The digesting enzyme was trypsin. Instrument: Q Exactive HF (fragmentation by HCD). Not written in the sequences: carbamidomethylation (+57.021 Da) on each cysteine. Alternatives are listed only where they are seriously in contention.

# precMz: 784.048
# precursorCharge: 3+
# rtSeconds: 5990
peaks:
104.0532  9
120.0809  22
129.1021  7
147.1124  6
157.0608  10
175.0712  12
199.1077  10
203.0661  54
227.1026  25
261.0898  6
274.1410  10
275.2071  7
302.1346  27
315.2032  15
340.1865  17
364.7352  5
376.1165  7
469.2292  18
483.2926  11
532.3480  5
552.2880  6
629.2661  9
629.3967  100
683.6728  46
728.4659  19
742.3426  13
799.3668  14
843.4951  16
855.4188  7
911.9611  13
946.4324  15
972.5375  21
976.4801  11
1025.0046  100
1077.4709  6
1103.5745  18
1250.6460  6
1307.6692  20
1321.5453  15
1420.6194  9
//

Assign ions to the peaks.
- y1 +K, 147.1124
- y2 +K, 275.2071
- y5 +GSL, 532.3480
- y6 +P, 629.3967
- y6++, 315.2032
- y7 +V, 728.4659
- y7++, 364.7352
- y8 +D, 843.4951
- y9 +E, 972.5375
- y10 +M, 1103.5745
- y10++, 552.2880
- y11 +F, 1250.6460
- y12 +G, 1307.6692
- y15++ +ECL, 855.4188
- y16++ +L, 911.9611
- y17++ +E, 976.4801
- y18++ +P, 1025.0046
- y18+++, 683.6728
- b2 +SD, 203.0661
- b3 +V, 302.1346
- y1-H2O, 129.1021
- a2, 175.0712
- a3, 274.1410
- int(PE-CO), 199.1077
- int(PE), 227.1026
- int(ME), 261.0898
- int(PEL), 340.1865
- int(MED), 376.1165
- int(PELE), 469.2292
- int(PGSLK), 483.2926
- int(PELECL), 742.3426
- imm(M), 104.0532
- imm(F), 120.0809

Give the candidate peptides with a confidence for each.
SDVPELECLGFMEDVPGSLKK - 99%